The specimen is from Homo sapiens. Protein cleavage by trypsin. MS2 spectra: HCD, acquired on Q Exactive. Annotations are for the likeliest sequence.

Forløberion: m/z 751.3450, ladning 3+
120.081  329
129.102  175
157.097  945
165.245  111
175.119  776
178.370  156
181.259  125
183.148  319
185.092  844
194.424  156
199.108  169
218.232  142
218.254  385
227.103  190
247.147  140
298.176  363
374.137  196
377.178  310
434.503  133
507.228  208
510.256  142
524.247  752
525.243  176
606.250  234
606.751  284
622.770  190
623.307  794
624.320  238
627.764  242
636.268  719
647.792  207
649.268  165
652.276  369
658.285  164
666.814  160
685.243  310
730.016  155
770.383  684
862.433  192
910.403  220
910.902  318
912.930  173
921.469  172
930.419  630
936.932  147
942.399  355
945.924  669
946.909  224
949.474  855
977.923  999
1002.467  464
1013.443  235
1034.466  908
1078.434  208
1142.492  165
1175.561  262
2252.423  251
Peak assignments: nothing assigned
Best hit: unassigned
Measured neutral mass: 2251.013 Da